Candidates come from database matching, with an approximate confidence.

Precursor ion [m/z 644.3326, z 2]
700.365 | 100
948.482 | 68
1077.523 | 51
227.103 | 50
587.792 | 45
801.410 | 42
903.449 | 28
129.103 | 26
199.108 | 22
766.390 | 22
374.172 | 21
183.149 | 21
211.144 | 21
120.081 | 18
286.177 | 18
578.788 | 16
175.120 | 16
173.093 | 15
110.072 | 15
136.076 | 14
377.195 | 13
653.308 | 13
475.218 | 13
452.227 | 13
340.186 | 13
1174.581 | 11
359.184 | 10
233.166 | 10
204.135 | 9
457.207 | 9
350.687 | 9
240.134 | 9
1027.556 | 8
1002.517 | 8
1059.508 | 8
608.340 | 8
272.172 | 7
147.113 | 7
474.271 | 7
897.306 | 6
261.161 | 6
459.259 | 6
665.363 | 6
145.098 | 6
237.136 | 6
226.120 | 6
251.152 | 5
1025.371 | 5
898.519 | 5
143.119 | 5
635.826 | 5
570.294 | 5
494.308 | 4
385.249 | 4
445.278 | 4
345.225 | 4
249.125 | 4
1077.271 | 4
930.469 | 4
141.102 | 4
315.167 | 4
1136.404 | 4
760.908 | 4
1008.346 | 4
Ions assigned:
- 700.365: y6
- 948.482: y8
- 1077.523: y9
- 227.103: internal PE
- 587.792: y10(2+)
- 801.410: y7
- 199.108: internal TP
- 374.172: internal PEF
- 183.149: a2
- 211.144: b2
- 120.081: imm(F)
- 578.788: y10-H2O(2+)
- 175.120: y1
- 475.218: internal PEFT
- 340.186: b3
- 1174.581: y10
- 350.687: y6(2+)
- 1059.508: y9-H2O
- 474.271: y4
- 635.826: precursor-NH3(2+)
- 570.294: b5-H2O
- 345.225: y3
- 249.125: internal FT
- 930.469: y8-H2O
Sequence: LPEFTPEEVAR
Est. probability: 99%
Chemical formula: C58H90N14O19
Explained intensity: 61%
Backbone bonds with an ion: 8 of 10
Order not fixed by the main ion series: P6-E7, V9-A10

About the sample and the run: Source organism: Danio rerio. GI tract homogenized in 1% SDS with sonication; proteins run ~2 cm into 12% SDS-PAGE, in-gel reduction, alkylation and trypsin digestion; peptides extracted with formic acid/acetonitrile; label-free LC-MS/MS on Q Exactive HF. Conditions of this sample: material: gastrointestinal tract. The proteins were cleaved with trypsin. The spectra come from Q Exactive HF, and fragmentation was by HCD.